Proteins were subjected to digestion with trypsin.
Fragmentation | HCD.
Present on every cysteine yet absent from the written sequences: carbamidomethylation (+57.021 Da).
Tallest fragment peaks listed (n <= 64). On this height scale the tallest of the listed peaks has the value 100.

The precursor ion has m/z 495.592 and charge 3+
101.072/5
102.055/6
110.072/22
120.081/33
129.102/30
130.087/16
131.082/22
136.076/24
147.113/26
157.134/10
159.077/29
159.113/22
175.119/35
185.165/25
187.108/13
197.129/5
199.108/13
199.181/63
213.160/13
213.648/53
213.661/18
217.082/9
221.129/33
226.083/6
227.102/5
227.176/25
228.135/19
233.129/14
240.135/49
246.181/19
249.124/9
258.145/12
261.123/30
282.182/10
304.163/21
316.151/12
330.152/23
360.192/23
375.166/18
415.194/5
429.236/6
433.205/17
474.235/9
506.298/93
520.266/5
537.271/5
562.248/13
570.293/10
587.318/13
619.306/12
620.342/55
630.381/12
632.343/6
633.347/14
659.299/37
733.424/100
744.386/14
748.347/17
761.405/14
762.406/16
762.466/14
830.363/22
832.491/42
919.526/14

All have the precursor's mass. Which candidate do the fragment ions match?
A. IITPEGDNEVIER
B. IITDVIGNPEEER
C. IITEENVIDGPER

Answer: B

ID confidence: 99%
Interpreted peaks: 199.181 a2, 659.299 y5, 175.119 y1, 227.176 b2, 330.152 y5^2+, 830.363 y7, 304.163 y2, 433.205 y3, 562.248 y4, 102.055 imm. E, 415.194 y3-H2O